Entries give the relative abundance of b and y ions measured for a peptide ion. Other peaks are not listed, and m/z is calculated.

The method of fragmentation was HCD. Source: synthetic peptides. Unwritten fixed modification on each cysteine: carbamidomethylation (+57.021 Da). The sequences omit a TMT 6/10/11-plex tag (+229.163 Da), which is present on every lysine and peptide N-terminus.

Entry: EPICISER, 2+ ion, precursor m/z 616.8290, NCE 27
175.119	66	y1+
304.162	1	y2+
359.213	100	b1+
391.194	4	y3+
437.726	4	y7++
456.266	2	b2+
504.278	2	y4+
569.350	12	b3+
664.308	5	y5+
729.380	9	b4+
842.464	10	b5+
874.445	54	y7+
929.496	6	b6+
1058.539	19	b7+

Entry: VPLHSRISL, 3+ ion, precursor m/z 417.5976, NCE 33
110.071	63	immonium H
132.102	5	y1+
219.134	3	y2+
329.239	100	b1+
338.721	5	b4++
356.709	25	y6++
382.237	1	b5++
426.291	12	b2+
460.287	7	b6++
461.777	4	y8++
488.319	4	y4+
516.829	1	b7++
539.375	52	b3+
560.345	3	b8++
575.351	57	y5+
712.410	28	y6+
825.494	2	y7+
922.547	1	y8+

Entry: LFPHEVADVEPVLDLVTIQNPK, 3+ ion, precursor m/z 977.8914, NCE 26
343.254	3	b1+
358.219	2	y4++
376.276	8	y1+
427.242	3	b5++
465.285	2	y6++
473.328	68	y2+
476.776	4	b6++
490.323	6	b2+
512.295	4	b7++
514.819	2	y7++
569.808	23	b8++
587.375	38	b3+
619.343	12	b9++
683.864	55	b10++
715.430	60	y4+
724.434	2	b4+
732.390	13	b11++
781.924	28	b12++
783.477	8	y12++
828.514	23	y5+
838.466	22	b13++
847.998	1	y13++
853.477	3	b5+
895.980	100	b14++
929.562	54	y6+
952.522	78	b15++
1002.056	51	b16++
1023.582	3	b7+
1028.630	20	y7+
1052.580	24	b17++
1109.122	4	b18++
1138.609	5	b8+
1141.714	5	y8+
1173.149	13	y19++
1221.676	4	y20++
1230.173	13	b20++
1237.678	10	b9+
1256.741	9	y9+
1366.720	29	b10+
1369.825	5	y10+
1562.842	3	b12+
1565.946	10	y12+
1694.989	2	y13+
1790.953	1	b14+

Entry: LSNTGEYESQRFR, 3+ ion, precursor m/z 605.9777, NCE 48
175.119	100	y1+
239.648	2	y3++
303.677	4	y4++
322.187	44	y2+
343.254	87	b1+
347.193	25	y5++
411.714	2	y6++
430.286	83	b2+
478.288	6	y3+
493.246	10	y7++
544.329	62	b3+
586.278	3	y9++
606.347	2	y4+
636.802	2	y10++
645.377	17	b4+
693.379	3	y5+
702.398	29	b5+
737.339	2	y12++
822.422	3	y6+
831.441	17	b6+
985.485	2	y7+
994.504	2	b7+
1114.528	1	y8+
1171.549	2	y9+

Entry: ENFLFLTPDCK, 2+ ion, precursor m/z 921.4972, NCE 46
359.213	67	b1+
376.276	15	y1+
473.256	100	b2+
536.306	49	y2+
620.324	88	b3+
651.333	6	y3+
733.408	55	b4+
748.386	24	y4+
849.434	4	y5+
880.477	22	b5+
962.518	2	y6+
993.561	3	b6+

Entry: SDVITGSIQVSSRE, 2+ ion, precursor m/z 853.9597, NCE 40
304.162	4	y2+
317.202	13	b1+
391.194	5	y3+
432.229	100	b2+
478.226	7	y4+
531.298	38	b3+
577.294	5	y5+
644.382	26	b4+
705.353	4	y6+
745.429	8	b5+
780.433	6	b13++
802.451	9	b6+
818.437	3	y7+
889.483	20	b7+
905.469	2	y8+
962.490	9	y9+
1002.567	6	b8+
1063.538	16	y10+
1130.625	6	b9+
1176.622	9	y11+
1275.690	14	y12+
1390.717	3	y13+

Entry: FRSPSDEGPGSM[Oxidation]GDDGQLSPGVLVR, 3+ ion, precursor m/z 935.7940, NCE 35
175.119	66	y1+
267.173	8	b2++
274.187	12	y2+
310.690	4	b3++
320.711	5	y6++
359.216	1	b4++
364.227	1	y7++
377.239	11	b1+
387.271	16	y3+
402.732	4	b5++
460.245	100	b6++
486.340	4	y4+
524.767	13	b7++
533.340	10	b2+
543.361	13	y5+
553.277	11	b8++
601.804	6	b9++
620.372	5	b3+
630.315	15	b10++
640.414	76	y6+
673.831	13	b11++
727.446	52	y7+
747.348	3	b12++
802.391	19	y16++
804.457	5	b5+
833.372	3	b14++
840.530	33	y8+
890.886	3	b15++
919.484	50	b6+
968.589	6	y9+
1025.610	59	y10+
1048.526	13	b7+
1105.548	18	b8+
1140.637	25	y11+
1255.664	6	y12+
1259.622	4	b10+
1312.686	17	y13+

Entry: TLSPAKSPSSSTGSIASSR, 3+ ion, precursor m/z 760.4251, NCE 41
175.119	65	y1+
262.151	10	y2+
331.218	100	b1+
349.183	17	y3+
420.220	26	y4+
444.302	77	b2+
528.845	73	b6++
531.334	100	b3+
533.304	11	y5+
572.361	74	b7++
664.403	24	b9++
677.358	16	y7+
699.424	28	b5+
707.919	14	b10++
751.435	12	b11++
778.405	21	y8+
826.444	12	y15++
830.470	21	b13++
873.986	50	b14++
874.971	77	y16++
918.487	31	y17++
952.469	24	y10+
975.029	12	y18++
1053.078	10	b18++
1136.554	72	y12+
1223.586	50	y13+

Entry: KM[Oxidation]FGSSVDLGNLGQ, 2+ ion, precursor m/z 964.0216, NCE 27
147.076	7	y1+
204.098	7	y2+
317.182	7	y3+
431.225	3	y4+
488.246	6	y5+
587.428	5	b1+
601.330	10	y6+
606.347	7	b7++
663.860	63	b8++
716.357	4	y7+
720.402	25	b9++
734.464	2	b2+
748.913	18	b10++
805.934	100	b11++
862.476	90	b12++
881.532	3	b3+
890.987	52	b13++
938.553	1	b4+
1025.585	2	b5+
1112.617	2	b6+
1211.686	6	b7+
1326.713	8	b8+
1439.797	5	b9+
1496.818	2	b10+
1610.861	2	b11+

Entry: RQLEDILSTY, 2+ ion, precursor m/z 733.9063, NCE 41
182.081	8	y1+
283.129	5	y2+
386.271	3	b1+
436.245	100	b5++
492.787	8	b6++
514.330	1	b2+
549.329	5	b7++
592.845	1	b8++
756.457	4	b4+
871.484	39	b5+
984.568	7	b6+
1097.652	2	b7+

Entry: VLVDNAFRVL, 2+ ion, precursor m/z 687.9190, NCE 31
231.170	7	y2+
329.239	45	b1+
387.271	3	y3+
442.323	32	b2+
534.340	2	y4+
541.391	25	b3+
572.837	44	b8++
605.377	2	y5+
622.372	21	b9++
656.418	91	b4+
719.420	100	y6+
770.461	9	b5+
834.447	29	y7+
841.498	13	b6+
933.515	16	y8+
988.567	4	b7+
1046.599	25	y9+